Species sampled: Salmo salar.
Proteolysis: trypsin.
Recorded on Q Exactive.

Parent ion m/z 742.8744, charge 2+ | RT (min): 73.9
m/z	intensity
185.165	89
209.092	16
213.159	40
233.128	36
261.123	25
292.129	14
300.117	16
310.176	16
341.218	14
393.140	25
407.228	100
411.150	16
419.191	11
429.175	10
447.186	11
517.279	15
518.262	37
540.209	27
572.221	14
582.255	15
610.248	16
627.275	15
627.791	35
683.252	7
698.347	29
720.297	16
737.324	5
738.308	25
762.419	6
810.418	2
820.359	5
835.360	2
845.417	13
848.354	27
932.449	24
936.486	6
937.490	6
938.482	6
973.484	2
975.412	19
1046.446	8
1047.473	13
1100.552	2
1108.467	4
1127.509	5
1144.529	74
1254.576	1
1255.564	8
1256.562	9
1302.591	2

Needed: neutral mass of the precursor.
Evaluating 2 × (m/z − 1.00728) gives 1483.734 Da.

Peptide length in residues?
Residue count: 12.

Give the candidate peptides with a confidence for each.
LVQPDSFYQPYK, almost certain, 99%

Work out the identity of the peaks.
185.165 → a2
213.159 → b2
233.128 → int(PY-CO)
261.123 → int(PY)
292.129 → int(YQ)
300.117 → int(PDS)
310.176 → y2
341.218 → b3
407.228 → y3
447.186 → int(PDSF)
517.279 → y4-H2O
518.262 → y4-NH3
610.248 → int(PDSFY)
627.791 → y10-H2O++
698.347 → y5
738.308 → int(PDSFYQ)
845.417 → y6
932.449 → y7
1047.473 → y8
1127.509 → y9-NH3
1144.529 → y9
1254.576 → y10-H2O
1255.564 → y10-NH3
1256.562 → y10-NH3 isotope